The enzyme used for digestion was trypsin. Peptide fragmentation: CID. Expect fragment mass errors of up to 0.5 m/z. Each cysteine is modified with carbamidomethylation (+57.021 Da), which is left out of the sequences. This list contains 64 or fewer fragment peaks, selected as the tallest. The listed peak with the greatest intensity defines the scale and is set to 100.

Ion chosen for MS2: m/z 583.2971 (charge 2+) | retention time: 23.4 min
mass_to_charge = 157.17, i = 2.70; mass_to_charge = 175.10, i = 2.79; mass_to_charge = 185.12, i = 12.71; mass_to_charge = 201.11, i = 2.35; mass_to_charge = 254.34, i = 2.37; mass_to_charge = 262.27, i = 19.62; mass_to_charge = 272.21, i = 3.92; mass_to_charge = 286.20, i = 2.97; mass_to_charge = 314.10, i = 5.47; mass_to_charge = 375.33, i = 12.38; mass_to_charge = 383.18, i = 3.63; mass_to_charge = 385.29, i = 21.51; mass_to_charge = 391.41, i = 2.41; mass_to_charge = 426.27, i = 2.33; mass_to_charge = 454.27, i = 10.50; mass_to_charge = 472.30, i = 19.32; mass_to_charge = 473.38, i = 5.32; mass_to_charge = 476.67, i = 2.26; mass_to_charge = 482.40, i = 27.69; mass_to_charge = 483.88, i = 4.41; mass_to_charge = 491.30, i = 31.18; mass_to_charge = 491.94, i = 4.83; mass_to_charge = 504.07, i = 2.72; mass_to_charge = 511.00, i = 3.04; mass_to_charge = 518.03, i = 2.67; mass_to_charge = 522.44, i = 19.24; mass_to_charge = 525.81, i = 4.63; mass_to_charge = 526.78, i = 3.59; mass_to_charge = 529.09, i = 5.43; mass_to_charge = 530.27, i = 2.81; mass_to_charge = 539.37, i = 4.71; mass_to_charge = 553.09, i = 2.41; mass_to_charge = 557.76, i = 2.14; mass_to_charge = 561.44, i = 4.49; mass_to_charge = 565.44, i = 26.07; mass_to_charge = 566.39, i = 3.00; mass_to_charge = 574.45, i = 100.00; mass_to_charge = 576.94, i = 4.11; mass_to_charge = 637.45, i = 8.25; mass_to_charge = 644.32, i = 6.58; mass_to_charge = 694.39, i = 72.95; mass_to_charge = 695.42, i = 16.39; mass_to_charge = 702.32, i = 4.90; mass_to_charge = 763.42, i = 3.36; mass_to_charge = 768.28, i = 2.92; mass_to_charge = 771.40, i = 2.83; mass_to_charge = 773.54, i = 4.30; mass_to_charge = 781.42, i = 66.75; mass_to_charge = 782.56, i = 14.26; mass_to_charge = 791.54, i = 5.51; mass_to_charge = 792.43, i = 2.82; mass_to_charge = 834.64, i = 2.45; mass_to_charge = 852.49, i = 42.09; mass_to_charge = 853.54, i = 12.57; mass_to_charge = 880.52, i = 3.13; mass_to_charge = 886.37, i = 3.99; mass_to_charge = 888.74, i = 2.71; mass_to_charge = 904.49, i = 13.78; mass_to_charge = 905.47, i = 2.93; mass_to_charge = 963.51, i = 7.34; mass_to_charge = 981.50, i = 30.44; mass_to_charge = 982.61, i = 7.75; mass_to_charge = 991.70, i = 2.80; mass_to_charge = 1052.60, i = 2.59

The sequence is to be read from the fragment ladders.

The precursor has m/z 583.2971 and charge 2+, which gives a neutral mass of 1164.580 Da.

y series, read from the C-terminus, beginning at water plus a proton (19.018):
y1 175.10: +156.08 = R
y2 262.27: +87.17 = S
y3 375.33: +113.06 = L/I
y4 522.44: +147.11 = F
y5 637.45: +115.01 = D
y6 694.39: +56.94 = G
y7 781.42: +87.03 = S
y8 852.49: +71.07 = A
y9 981.50: +129.01 = E
y10 1052.60: +71.10 = A
The gap from the last y ion to the whole peptide (MH+) is 112.99, which corresponds to L/I

b-ion series, N-terminus onward, starting at 1.007 (a proton):
b2 185.12: +184.11 = tentatively A + L/I, or P + S, order unknown
b4 385.29: +200.17 = tentatively A + E, or L/I + S, or T + V, order unknown
b5 472.30: +87.01 = S
b7 644.32: +172.02 = tentatively A + T, or D + G, order unknown
b8 791.54: +147.22 = F
b9 904.49: +112.95 = L/I
Remaining mass between the last b ion and MH+ - H2O: 243.09 = tentatively D + K/Q, or E + N, or G + W, or R + S, order unknown

The matched peptide is LAEASGDFISR, calculated mass 1164.578 Da. Note that the steps do not separate L from I.

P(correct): 99%
Fragment matches: y1 at 175.10, y2 at 262.27, y3 at 375.33, y4 at 522.44, y5 at 637.45, y6 at 694.39, y7 at 781.42, y8 at 852.49, y9 at 981.50, y9^2 at 491.30, y10 at 1052.60, b2 at 185.12, b4 at 385.29, b5 at 472.30, b7 at 644.32, b8 at 791.54, b9 at 904.49, y9-H2O^2 at 482.40, b5-H2O at 454.27, a3 at 286.20, parent-H2O^2 at 574.45, b5 isotope at 473.38, y6 isotope at 695.42, y7 isotope at 782.56, b8 isotope at 792.43, y8 isotope at 853.54, b9 isotope at 905.47, y9 isotope at 982.61